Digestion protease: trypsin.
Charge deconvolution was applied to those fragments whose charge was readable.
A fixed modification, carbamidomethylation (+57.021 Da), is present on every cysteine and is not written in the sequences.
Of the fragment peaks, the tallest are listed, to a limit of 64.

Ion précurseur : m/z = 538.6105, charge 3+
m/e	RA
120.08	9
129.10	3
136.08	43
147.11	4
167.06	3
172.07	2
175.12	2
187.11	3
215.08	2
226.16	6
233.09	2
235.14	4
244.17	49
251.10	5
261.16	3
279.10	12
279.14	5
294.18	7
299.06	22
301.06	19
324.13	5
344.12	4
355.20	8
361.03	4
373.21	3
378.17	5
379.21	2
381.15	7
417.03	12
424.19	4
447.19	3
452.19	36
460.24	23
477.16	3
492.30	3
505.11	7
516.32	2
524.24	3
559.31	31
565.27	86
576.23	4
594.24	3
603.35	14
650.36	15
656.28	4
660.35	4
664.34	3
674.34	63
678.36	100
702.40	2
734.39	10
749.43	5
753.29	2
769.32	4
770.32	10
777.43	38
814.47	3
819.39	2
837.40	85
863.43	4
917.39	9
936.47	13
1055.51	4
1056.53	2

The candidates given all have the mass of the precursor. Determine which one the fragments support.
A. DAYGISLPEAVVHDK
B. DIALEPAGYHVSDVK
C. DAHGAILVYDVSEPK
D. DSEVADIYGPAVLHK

C, DAHGAILVYDVSEPK. Tally of matched b and y ions: 1 for A, 1 for B, 16 for C and 1 for D.

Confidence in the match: near certain
Marked peaks: y1-H2O (129.10), Y immonium (136.08), y1 (147.11), y3^2+ (187.11), y2-H2O (226.16), y2 (244.17), internal YD-CO (251.10), internal YD (279.10), b3 (324.13), y3-H2O (355.20), y3 (373.21), internal VYD (378.17), internal HGAI (379.21), b4 (381.15), a5 (424.19), b5 (452.19), y4 (460.24), y5 (559.31), b6 (565.27), a7 (650.36), b7-H2O (660.35), y6 (674.34), b7 (678.36), a8 (749.43), b8 (777.43), y7-H2O (819.39), y7 (837.40), y8 (936.47), b10 (1055.51)